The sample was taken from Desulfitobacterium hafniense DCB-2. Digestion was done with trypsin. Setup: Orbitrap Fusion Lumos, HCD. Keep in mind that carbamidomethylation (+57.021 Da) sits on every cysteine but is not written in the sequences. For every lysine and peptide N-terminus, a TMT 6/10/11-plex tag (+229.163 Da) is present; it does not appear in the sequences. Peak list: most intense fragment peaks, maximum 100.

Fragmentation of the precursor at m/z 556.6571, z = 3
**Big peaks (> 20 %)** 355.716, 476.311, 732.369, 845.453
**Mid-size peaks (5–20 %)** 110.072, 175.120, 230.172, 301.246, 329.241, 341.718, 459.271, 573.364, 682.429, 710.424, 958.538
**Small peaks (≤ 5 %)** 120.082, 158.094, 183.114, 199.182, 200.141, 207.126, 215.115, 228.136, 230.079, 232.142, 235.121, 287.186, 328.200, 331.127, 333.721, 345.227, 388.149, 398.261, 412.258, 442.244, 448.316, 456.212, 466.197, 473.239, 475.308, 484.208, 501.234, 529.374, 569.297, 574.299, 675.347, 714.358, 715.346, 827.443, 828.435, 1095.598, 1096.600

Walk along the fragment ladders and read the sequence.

At charge 3+, a precursor m/z of 556.6571 gives a neutral mass of 1666.949 Da.

y-ion series, C-terminus onward, starting at 19.018 (water plus a proton):
y1 175.120: +156.102 = R
y2 232.142: +57.022 = G
y3 345.227: +113.085 = L/I
y4 459.271: +114.044 = N
y5 574.299: +115.028 = D
y6 675.347: +101.048 = T
y7 732.369: +57.022 = G
y8 845.453: +113.084 = L/I
y9 958.538: +113.085 = L/I
y10 1095.598: +137.060 = H
Remainder from the last y ion to MH+: 572.36 = a gap, left open

Beginning at a proton (1.007), read the b ions from the N-terminus:
b1 329.241: +328.234 = V with the terminal +229.16
b2 476.311: +147.070 = F
b3 573.364: +97.053 = P
b4 710.424: +137.060 = H

Match = VFPHILGTDNLGR, mass (calc.) = 1666.936 Da. The masses do not tell L from I, so that choice is not read from the ladders.

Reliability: almost certain, 99%
Peaks accounted for:
476.311,b2
845.453,y8
732.369,y7
355.716,b4++
573.364,b3
110.072,imm H
329.241,b1
459.271,y4
710.424,b4
958.538,y9
682.429,a4
301.246,a1
175.120,y1
230.172,intact tag
120.082,imm F
448.316,a2
675.347,y6
442.244,y4-NH3
207.126,internal-PH-CO
574.299,y5
158.094,y1-NH3
828.435,y8-NH3
235.121,internal-PH
232.142,y2
827.443,y8-H2O
345.227,y3
215.115,y2-NH3
412.258,b5++
230.079,internal-DN
200.141,internal-NL-CO
714.358,y7-H2O
388.149,internal-GTDN
715.346,y7-NH3
328.200,y3-NH3
1096.600,y10 isotope
1095.598,y10
331.127,internal-TDN
228.136,internal-NL